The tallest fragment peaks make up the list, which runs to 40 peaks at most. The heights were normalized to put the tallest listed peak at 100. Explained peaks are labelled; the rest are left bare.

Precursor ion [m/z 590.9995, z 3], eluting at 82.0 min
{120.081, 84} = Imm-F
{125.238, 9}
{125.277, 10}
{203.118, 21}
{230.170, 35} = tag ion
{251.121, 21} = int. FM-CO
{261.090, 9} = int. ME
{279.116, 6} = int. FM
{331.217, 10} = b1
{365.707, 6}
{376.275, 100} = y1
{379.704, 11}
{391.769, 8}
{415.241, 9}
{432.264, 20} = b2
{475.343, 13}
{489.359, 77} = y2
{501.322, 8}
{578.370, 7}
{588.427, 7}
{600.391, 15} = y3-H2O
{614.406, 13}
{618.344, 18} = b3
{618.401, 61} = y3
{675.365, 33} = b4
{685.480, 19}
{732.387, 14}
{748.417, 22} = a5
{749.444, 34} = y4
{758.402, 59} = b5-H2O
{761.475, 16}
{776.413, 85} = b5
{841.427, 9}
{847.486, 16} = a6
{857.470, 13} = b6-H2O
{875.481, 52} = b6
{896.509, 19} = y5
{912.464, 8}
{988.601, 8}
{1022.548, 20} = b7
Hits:
  [TMT6plex]-TTWGTVFMELK[TMT6plex]	firm, 99%
Modified residues: a TMT 6/10/11-plex tag on the N-terminus and a TMT 6/10/11-plex tag on K11
Molecular formula: C77[13C]8H133N15[15N]2O21S
Mass error: -1.4 ppm
Intensity explained: 81%
Backbone bonds with an ion: 10 of 10
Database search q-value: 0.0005
Source protein: phenylalanine 4-monooxygenase (pah, A0A8C5AWH6)
Location: 163-173
Observed mass: 1769.977 Da

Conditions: organism=Gadus morhua. Experimental condition: material: liver. Digestion enzyme: trypsin. Acquisition: HCD on Q Exactive.